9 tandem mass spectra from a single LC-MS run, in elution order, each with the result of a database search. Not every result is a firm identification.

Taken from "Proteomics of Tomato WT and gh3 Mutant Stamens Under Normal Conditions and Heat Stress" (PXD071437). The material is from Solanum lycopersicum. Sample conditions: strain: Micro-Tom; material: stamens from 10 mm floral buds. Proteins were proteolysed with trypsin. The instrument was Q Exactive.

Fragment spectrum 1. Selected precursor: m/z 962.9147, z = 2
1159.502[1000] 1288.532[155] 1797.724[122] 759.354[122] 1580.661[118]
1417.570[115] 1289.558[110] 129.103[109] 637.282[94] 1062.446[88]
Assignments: 759.354 is y7+; 1062.446 is y10+ +SSE; 1159.502 is y11+ +P; 1288.532 is y12+ +E; 1417.570 is y13+ +E; 1580.661 is y14+ +Y; 637.282 is b5+
Proposed sequence: KSEYEEPSSEYGSGYGR
Confidence: 90%
Other contenders: none
Bond coverage: 6 of 16
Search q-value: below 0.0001
Neutral mass: 1923.815 Da

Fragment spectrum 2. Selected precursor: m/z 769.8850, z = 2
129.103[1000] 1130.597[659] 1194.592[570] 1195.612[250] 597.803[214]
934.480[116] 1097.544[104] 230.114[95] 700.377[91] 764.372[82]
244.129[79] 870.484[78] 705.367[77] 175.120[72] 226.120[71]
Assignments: 175.120 is y1+ +R; 764.372 is y7+; 934.480 is y9+ +GI; 1097.544 is y10+ +Y; 1194.592 is y11+ +P; 597.803 is y11++; 700.377 is y7-CH4SO+; 870.484 is y9-CH4SO+; 1130.597 is y11-CH4SO+
Proposed sequence: TDKPYGINGSM[Oxidation]ALR
Confidence: 90%
Other contenders: none
Bond coverage: 5 of 13
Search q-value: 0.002
Neutral mass: 1537.755 Da

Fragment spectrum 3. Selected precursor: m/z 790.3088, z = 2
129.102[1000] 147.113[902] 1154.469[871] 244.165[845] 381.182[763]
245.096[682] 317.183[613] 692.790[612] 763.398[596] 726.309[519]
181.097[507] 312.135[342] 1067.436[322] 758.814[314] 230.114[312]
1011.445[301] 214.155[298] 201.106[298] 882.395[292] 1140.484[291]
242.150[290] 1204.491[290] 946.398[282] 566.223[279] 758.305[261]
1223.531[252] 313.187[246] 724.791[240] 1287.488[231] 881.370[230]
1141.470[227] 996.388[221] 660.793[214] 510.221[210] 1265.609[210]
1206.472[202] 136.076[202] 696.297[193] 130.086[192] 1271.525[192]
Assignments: 147.113 is y1+ +K; 381.182 is y3+ +SM[Oxidation]; 510.221 is y4+ +E; 696.297 is y5+ +W; 946.398 is y7+ +SY; 1204.491 is y9+ +EE; 245.096 is b2+ +M[Oxidation]P; 129.102 is y1-H2O+; 130.086 is y1-NH3+; 317.183 is y3-CH4SO+; 882.395 is y7-CH4SO+; 1011.445 is y8-CH4SO+; 1140.484 is y9-CH4SO+; 1271.525 is y10-CH4SO+; 181.097 is b2-CH4SO+; 312.135 is b3-CH4SO+; 758.305 is precursor-CH4SO++; 566.223 is internal-ESYW; 136.076 is imm. Y; 758.814 is precursor-CH4SO++ iso1
Proposed sequence: M[Oxidation]PMEESYWESM[Oxidation]K
Confidence: 70%
Other contenders: MPM[Oxidation]EESYWESM[Oxidation]K (prob. 25%)
The doubt is over which residue is modified.
Neutral mass: 1578.603 Da

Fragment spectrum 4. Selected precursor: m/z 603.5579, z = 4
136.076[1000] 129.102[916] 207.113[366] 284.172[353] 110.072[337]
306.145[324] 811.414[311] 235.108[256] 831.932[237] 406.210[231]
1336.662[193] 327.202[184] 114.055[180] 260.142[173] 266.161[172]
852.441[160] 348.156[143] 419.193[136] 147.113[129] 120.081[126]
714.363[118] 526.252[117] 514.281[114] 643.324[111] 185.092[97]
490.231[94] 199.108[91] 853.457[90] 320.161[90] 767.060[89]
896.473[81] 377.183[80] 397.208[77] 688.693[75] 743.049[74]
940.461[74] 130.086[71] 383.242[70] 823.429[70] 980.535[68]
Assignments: 147.113 is y1+ +K; 284.172 is y2+ +H; 383.242 is y3+ +V; 514.281 is y4+ +M; 643.324 is y5+ +E; 714.363 is y6+ +A; 811.414 is y7+ +P; 406.210 is y7++; 940.461 is y8+ +E; 1336.662 is y12+; 831.932 is y15++ +PTK; 688.693 is y19+++; 743.049 is y20+++ +Y; 114.055 is b1+ +[Acetyl]-A; 185.092 is b2+ +A; 348.156 is b3+ +Y; 419.193 is b4+ +A; 490.231 is b5+ +A; 129.102 is y1-H2O+; 130.086 is y1-NH3+; 266.161 is y2-H2O+; 397.208 is y7-H2O++; 526.252 is y9-H2O++; 320.161 is a3+; 199.108 is internal-PT; 207.113 is internal-AY-CO; 235.108 is internal-AY; 260.142 is internal-MK; 306.145 is internal-AYA; 327.202 is internal-KPT; 377.183 is internal-AYAA; 110.072 is imm. H; 136.076 is imm. Y
Proposed sequence: [Acetyl]-AAYAAMKPTKPGLEEPAEMVHK
Confidence: 99%
Other contenders: none
Bond coverage: 15 of 21
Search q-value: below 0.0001
Neutral mass: 2410.202 Da

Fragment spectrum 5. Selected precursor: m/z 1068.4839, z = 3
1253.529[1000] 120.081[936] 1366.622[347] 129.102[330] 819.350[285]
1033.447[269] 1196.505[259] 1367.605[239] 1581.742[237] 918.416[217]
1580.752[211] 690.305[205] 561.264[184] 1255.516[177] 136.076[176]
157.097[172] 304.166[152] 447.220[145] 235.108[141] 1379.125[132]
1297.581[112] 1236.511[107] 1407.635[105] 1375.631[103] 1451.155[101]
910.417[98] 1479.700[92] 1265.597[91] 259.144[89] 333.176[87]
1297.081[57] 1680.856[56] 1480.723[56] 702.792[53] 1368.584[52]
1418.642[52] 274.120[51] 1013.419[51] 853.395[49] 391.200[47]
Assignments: 333.176 is y3+ +GEK; 447.220 is y4+ +N; 561.264 is y5+ +N; 690.305 is y6+ +E; 819.350 is y7+ +E; 918.416 is y8+ +V; 1033.447 is y9+ +D; 1196.505 is y10+ +Y; 1253.529 is y11+ +G; 1366.622 is y12+ +I; 1479.700 is y13+ +L; 1580.752 is y14+ +T; 1297.081 is y23++; 157.097 is b2+ +GV; 304.166 is b3+ +F; 391.200 is b4+ +S; 1379.125 is b25++; 1236.511 is y11-NH3+; 910.417 is b17-H2O++; 129.102 is a2+; 235.108 is internal-FS; 120.081 is imm. F; 136.076 is imm. Y; 1297.581 is y23++ iso1; 1581.742 is y14+ iso1
Proposed sequence: GVFSGYC[Carbamidomethyl]GNM[Oxidation]LNHAVTLIGYDVEENNGEK
Confidence: 99%
Other contenders: none
Bond coverage: 16 of 28
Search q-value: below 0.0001
Neutral mass: 3202.430 Da

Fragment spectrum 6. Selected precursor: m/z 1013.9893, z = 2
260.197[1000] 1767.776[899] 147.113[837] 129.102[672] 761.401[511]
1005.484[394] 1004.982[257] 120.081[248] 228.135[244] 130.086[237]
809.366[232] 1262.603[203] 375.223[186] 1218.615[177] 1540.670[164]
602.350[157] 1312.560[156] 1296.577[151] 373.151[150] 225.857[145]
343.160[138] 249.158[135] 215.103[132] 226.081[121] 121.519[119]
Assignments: 147.113 is y1+ +K; 260.197 is y2+ +L; 375.223 is y3+ +D; 602.350 is y5+ +NL; 1218.615 is y11+; 761.401 is y13++ +FR; 809.366 is b6+; 1312.560 is b11+; 1767.776 is b15+; 129.102 is y1-H2O+; 130.086 is y1-NH3+; 226.081 is b2-H2O+; 373.151 is b3-H2O+; 1004.982 is precursor-H2O++; 1005.484 is precursor-NH3++; 228.135 is internal-IN; 343.160 is internal-NLD; 120.081 is imm. F
Proposed sequence: ENFDFRPGMMSINLDLK
Confidence: 90%
Other contenders: none
Bond coverage: 7 of 16
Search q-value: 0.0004
Neutral mass: 2025.964 Da

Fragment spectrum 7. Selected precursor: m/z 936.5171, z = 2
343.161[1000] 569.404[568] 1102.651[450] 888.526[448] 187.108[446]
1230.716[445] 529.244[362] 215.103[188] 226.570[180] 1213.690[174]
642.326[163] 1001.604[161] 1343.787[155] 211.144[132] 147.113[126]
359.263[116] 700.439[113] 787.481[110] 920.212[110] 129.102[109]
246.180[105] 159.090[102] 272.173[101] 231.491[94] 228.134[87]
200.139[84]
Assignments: 147.113 is y1+ +K; 246.180 is y2+ +V; 359.263 is y3+ +L; 569.404 is y5+ +PI; 700.439 is y6+ +M; 787.481 is y7+ +S; 888.526 is y8+ +T; 1001.604 is y9+ +I; 1102.651 is y10+ +T; 1230.716 is y11+ +Q; 1343.787 is y12+ +L; 215.103 is b2+ +DV; 343.161 is b3+ +Q; 529.244 is b4+ +W; 642.326 is b5+ +L; 129.102 is y1-H2O+; 1213.690 is y11-NH3+; 187.108 is a2+; 200.139 is internal-VQ-CO; 211.144 is internal-PI; 228.134 is internal-VQ; 159.090 is imm. W
Proposed sequence: DVQWLQTITSMPILVK
Confidence: 99%
Other contenders: none
Bond coverage: 13 of 15
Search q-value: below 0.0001
Neutral mass: 1871.020 Da

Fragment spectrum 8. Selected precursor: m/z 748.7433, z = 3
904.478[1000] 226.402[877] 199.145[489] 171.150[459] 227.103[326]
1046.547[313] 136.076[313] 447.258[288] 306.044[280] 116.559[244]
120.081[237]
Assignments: 447.258 is y5+; 904.478 is y9+; 199.145 is b2+ +VV; 171.150 is a2+; 227.103 is internal-PE; 120.081 is imm. F
Proposed sequence: VVLGFLESLVGPETDQLAAASK
Confidence: 60%
Other contenders: something else (prob. 40%)
Neutral mass: 2243.208 Da

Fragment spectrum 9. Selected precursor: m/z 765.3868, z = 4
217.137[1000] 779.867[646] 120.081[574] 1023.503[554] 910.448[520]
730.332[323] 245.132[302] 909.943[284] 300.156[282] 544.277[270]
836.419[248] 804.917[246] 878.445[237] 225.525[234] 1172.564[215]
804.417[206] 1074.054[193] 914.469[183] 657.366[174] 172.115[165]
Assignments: 1172.564 is y10+; 730.332 is y13++ +TAD; 779.867 is y14++ +V; 836.419 is y15++ +L; 909.943 is y16++ +F; 1023.503 is y19++ +GGI; 245.132 is b2+ +MI; 544.277 is b5+ +LDA; 657.366 is b6+ +I; 914.469 is b8+ +EQ; 217.137 is a2+; 300.156 is internal-LDA; 120.081 is imm. F; 910.448 is y16++ iso1
Proposed sequence: MILDAIEQVGGIFLVTADHGNAEDM[Oxidation]VKR
Confidence: 90%
Other contenders: none
Bond coverage: 10 of 27
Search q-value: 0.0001
Neutral mass: 3057.518 Da